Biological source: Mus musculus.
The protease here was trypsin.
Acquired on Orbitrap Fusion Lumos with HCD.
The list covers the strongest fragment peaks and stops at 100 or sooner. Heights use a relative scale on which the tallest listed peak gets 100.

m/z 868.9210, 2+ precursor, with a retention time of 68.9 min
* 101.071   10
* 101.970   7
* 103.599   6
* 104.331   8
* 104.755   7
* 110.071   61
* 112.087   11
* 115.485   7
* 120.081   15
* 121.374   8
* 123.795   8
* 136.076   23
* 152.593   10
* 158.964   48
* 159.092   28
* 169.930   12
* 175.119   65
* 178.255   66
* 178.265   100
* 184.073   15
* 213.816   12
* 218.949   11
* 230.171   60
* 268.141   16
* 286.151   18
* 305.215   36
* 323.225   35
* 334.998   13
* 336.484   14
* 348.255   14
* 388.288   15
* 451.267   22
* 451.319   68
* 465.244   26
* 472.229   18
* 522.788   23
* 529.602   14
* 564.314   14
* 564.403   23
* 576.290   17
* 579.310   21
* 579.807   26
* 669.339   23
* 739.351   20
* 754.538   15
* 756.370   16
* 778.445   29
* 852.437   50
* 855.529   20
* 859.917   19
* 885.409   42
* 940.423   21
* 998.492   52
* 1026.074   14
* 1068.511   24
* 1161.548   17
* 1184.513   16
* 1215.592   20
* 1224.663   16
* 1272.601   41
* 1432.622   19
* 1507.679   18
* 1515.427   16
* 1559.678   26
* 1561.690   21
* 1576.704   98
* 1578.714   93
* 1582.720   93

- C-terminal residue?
  R, arginine.

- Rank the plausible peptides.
  [+304.2071]-C[+57.0215]GFSELYSWQR
Chance of being right: 99%

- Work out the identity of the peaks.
  101.071	imm(Q)
112.087	imm(R-NH3)
120.081	imm(F)
136.076	imm(Y)
159.092	imm(W)
175.119	y1
286.151	y2-NH3
305.215	whole tag
465.244	b1
472.229	y3-NH3
576.290	y4
669.339	b3
739.351	y5
756.370	b4
852.437	y6
859.917	precursor-H2O++
885.409	b5
998.492	b6
1068.511	y8
1161.548	b7
1215.592	y9
1272.601	y10

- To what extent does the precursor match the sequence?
  That is an error of -2.2 ppm, since the calculated m/z is 868.9229.

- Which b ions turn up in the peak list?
  b1, b3, b4, b5, b6 and b7.